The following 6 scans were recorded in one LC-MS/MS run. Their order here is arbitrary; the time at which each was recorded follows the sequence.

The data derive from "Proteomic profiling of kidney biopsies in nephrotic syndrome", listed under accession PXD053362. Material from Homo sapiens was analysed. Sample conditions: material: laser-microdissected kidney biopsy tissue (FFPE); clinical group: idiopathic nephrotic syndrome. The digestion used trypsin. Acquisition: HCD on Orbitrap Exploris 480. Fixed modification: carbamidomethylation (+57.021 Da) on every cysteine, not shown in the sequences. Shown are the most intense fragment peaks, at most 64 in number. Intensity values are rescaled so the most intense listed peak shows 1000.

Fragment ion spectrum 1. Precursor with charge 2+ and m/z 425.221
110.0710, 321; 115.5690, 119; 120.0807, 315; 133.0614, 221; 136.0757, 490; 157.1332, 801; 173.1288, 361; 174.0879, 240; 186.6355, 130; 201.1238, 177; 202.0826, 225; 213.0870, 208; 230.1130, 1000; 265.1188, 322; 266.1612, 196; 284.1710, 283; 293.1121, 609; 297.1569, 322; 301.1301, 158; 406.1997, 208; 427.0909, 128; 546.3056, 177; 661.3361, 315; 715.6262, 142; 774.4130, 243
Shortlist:
#1 YEILTPN (95%)
Peaks accounted for: 133.0614 y1; 136.0757 imm Y; 213.0870 y2-NH3; 230.1130 y2; 265.1188 a2; 293.1121 b2; 406.1997 b3
RT (min): 52.6

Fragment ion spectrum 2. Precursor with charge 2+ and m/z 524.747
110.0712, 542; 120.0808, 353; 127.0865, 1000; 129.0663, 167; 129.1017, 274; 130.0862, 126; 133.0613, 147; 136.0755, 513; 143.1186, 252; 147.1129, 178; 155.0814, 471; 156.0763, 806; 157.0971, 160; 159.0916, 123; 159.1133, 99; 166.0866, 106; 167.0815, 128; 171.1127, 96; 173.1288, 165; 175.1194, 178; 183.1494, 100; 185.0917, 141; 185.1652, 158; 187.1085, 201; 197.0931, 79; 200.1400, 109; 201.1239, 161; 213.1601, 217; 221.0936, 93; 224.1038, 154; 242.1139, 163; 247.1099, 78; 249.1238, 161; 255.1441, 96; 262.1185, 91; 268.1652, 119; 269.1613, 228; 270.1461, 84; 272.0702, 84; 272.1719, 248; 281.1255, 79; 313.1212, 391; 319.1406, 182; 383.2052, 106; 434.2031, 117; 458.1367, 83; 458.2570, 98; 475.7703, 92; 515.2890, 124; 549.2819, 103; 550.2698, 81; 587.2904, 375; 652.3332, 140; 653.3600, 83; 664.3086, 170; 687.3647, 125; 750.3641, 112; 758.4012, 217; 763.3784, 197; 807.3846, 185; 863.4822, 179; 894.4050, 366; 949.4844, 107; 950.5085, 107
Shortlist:
#1 GPSGYGFNLH (99%)
Peaks accounted for: 110.0712 imm H; 120.0808 imm F; 127.0865 a2; 136.0755 imm Y; 155.0814 b2; 156.0763 y1; 157.0971 int PS-CO; 167.0815 int PS-H2O; 185.0917 int PS; 221.0936 int GY; 224.1038 b3-H2O; 242.1139 b3; 262.1185 int FN; 269.1613 y2; 281.1255 b4-H2O; 319.1406 int GFN; 383.2052 y3; 587.2904 y5; 750.3641 y6; 807.3846 y7; 894.4050 y8
RT (min): 48.2

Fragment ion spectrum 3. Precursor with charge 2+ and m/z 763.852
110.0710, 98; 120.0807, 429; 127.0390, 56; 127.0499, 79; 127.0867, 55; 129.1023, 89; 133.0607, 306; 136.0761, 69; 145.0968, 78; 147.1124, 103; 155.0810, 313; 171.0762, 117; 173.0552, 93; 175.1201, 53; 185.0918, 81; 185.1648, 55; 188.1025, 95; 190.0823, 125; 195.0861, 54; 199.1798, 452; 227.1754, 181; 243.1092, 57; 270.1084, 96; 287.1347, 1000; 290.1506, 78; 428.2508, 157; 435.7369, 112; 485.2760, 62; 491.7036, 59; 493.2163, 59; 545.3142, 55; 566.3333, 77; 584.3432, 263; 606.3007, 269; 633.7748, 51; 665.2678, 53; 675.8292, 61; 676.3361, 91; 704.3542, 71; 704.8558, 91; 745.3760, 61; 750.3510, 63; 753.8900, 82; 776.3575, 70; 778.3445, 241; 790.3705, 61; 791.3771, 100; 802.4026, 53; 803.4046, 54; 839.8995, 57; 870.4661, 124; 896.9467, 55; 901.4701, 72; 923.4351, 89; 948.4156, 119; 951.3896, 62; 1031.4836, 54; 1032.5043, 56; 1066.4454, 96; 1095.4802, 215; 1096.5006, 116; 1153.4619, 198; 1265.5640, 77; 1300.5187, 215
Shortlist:
#1 IIFSDCDMNNAVK (99%)
Peaks accounted for: 120.0807 imm F; 129.1023 y1-H2O; 147.1124 y1; 199.1798 a2; 227.1754 b2; 545.3142 y5; 676.3361 y6; 791.3771 y7; 951.3896 y8; 1066.4454 y9; 1153.4619 y10; 1300.5187 y11
RT (min): 55.1

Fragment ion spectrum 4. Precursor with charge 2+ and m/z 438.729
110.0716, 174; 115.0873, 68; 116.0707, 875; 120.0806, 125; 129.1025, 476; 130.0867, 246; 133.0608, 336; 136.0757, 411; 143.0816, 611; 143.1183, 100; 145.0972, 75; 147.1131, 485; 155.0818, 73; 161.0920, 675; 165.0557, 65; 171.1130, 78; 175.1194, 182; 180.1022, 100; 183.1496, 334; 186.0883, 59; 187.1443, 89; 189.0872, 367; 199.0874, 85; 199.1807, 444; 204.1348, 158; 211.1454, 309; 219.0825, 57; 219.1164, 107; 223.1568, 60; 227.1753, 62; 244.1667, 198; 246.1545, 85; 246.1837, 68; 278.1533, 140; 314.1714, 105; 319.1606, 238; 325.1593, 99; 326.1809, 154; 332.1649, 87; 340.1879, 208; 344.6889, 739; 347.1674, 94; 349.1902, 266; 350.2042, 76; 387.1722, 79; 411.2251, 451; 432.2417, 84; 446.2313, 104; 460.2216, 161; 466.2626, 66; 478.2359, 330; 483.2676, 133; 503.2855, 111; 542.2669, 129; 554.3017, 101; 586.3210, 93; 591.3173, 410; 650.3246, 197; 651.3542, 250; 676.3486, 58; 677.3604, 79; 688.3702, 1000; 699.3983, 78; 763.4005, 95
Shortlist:
#1 STPLEAMK (99%)
Peaks accounted for: 129.1025 y1-H2O; 130.0867 y1-NH3; 147.1131 y1; 161.0920 a2; 189.0872 b2; 278.1533 y2; 314.1714 int LEA; 332.1649 y3-NH3; 340.1879 int PLE; 344.6889 y6++; 349.1902 y3; 411.2251 int PLEA; 460.2216 y4-H2O; 478.2359 y4; 542.2669 int PLEAM; 591.3173 y5; 688.3702 y6
RT (min): 33.9

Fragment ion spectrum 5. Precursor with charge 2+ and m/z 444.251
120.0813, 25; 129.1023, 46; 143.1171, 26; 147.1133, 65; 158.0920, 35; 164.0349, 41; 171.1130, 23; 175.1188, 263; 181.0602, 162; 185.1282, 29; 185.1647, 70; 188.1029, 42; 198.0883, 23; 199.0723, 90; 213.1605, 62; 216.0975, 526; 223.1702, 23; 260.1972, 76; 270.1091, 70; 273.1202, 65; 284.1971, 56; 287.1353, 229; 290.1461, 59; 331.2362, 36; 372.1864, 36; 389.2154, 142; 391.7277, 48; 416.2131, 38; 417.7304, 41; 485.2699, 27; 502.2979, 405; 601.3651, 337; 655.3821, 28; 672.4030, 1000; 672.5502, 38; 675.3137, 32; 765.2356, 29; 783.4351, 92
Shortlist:
#1 SQAVLVDR (99%)
Peaks accounted for: 143.1171 int AV-CO; 158.0920 y1-NH3; 171.1130 int AV; 175.1188 y1; 185.1647 int VL-CO; 188.1029 a2; 198.0883 b2-H2O; 199.0723 b2-NH3; 213.1605 int VL; 216.0975 b2; 270.1091 b3-NH3; 273.1202 y2-NH3; 284.1971 int AVL; 287.1353 b3; 290.1461 y2; 372.1864 y3-NH3; 389.2154 y3; 391.7277 y7-H2O++; 485.2699 y4-NH3; 502.2979 y4; 601.3651 y5; 655.3821 y6-NH3; 672.4030 y6; 783.4351 y7-NH3
RT (min): 29.1

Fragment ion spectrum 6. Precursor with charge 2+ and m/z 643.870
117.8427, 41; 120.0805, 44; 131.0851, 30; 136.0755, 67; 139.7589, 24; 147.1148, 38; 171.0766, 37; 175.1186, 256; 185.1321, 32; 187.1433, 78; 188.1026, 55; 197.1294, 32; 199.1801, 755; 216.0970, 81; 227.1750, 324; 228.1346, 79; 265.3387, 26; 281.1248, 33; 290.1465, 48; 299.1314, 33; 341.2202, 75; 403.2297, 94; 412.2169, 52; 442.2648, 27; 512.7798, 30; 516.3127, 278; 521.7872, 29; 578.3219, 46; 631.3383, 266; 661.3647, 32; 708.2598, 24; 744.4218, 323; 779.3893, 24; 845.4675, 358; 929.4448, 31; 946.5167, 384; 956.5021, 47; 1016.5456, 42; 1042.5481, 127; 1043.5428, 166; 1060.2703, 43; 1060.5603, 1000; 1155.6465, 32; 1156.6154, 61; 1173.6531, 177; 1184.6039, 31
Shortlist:
#1 ILNTTLDLLDR (99%)
Peaks accounted for: 175.1186 y1; 188.1026 int NT-CO; 199.1801 a2; 216.0970 int NT; 227.1750 b2; 228.1346 int LN; 290.1465 y2; 341.2202 b3; 403.2297 y3; 442.2648 b4; 516.3127 y4; 578.3219 y10-H2O++; 631.3383 y5; 744.4218 y6; 845.4675 y7; 946.5167 y8; 1042.5481 y9-H2O; 1043.5428 y9-NH3; 1060.5603 y9; 1155.6465 y10-H2O; 1156.6154 y10-NH3; 1173.6531 y10
RT (min): 71.4